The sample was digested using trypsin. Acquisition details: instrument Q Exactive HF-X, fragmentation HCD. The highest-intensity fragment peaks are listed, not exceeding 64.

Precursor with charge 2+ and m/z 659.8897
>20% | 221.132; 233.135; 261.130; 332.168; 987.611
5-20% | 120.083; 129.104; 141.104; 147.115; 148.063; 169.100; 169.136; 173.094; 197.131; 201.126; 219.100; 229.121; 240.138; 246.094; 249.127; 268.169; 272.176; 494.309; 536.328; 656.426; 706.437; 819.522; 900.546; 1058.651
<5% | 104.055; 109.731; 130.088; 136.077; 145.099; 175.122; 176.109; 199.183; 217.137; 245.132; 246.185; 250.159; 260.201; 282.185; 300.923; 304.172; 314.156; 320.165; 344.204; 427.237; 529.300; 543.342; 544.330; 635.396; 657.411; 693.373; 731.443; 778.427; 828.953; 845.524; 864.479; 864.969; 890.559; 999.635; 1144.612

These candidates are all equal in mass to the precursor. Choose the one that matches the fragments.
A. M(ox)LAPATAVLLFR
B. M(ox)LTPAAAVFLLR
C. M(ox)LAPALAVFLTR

(C)
For the b and y ions, the match counts are 8 for A, 3 for B and 11 for C.

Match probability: 0.99
Fragment assignments: 987.611: y9; 261.130: b2; 332.168: b3; 233.135: a2; 120.083: immonium F; 1058.651: y10; 268.169: b3-CH4SO; 197.131: b2-CH4SO; 240.138: int(APA); 706.437: y6; 169.100: int(AP); 536.328: y4; 141.104: int(AP-CO); 819.522: y7; 494.309: y9^2; 890.559: y8; 282.185: int(LAP); 104.055: immonium M; 175.122: y1; 304.172: a3; 635.396: y5; 314.156: b3-H2O